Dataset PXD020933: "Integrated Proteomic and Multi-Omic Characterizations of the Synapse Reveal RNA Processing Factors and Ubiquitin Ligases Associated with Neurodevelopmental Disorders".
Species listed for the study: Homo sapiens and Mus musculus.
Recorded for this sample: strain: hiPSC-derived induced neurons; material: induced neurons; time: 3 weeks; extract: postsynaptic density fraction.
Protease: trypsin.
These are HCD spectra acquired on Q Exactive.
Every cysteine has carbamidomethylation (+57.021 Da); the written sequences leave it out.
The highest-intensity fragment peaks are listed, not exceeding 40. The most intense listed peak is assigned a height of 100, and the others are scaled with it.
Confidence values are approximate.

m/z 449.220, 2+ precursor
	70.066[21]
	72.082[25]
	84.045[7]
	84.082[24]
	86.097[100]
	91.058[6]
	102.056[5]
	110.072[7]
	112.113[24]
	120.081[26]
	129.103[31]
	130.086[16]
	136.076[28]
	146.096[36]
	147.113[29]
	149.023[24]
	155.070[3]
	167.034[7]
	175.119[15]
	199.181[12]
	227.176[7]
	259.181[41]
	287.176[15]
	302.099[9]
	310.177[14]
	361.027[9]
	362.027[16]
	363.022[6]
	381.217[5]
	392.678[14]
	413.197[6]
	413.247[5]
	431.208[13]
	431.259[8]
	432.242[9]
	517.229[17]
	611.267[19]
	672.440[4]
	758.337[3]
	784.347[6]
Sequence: [+26.0157]-IFDDAYK
Est. probability: 0.80
Measured neutral mass: 896.425 Da
Identified fragments: 84.082 -> Imm-K-NH3; 86.097 -> Imm-L/I; 112.113 -> a(1); 120.081 -> Imm-F; 129.103 -> y(1)-H2O; 130.086 -> y(1)-NH3; 136.076 -> Imm-Y; 147.113 -> y(1); 259.181 -> a(2); 287.176 -> b(2); 302.099 -> internal-DDA; 310.177 -> y(2); 381.217 -> y(3); 517.229 -> b(4); 611.267 -> y(5); 758.337 -> y(6)